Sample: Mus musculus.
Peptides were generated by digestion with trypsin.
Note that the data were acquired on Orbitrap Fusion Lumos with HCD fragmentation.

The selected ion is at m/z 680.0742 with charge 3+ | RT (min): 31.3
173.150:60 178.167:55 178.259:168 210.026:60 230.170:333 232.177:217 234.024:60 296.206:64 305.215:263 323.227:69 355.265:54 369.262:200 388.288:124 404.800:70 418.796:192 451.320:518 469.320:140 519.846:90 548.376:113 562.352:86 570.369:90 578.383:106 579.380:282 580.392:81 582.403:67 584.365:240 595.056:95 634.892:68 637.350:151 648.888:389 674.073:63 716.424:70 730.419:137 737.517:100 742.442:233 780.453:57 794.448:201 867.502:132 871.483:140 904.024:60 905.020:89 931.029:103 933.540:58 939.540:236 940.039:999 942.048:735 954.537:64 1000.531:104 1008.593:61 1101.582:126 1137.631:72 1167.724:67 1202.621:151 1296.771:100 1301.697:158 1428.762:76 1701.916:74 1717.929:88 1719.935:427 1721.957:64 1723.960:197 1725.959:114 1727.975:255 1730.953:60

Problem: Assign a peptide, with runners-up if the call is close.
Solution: {"[TMTpro]-K[TMTpro]VTTEEYQK[TMTpro]": 0.99}

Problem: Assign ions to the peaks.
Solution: 451.320 = y1; 579.380 = y2; 742.442 = y3; 871.483 = y4; 1000.531 = y5; 1101.582 = y6; 1202.621 = y7; 1301.697 = y8; 737.517 = b1; 369.262 = b1++; 418.796 = b2++; 469.320 = b3++; 519.846 = b4++; 1167.724 = b5; 584.365 = b5++; 1296.771 = b6; 648.888 = b6++; 730.419 = b7++; 794.448 = b8++; 562.352 = y2-NH3; 674.073 = prec-H2O+++; 305.215 = whole tag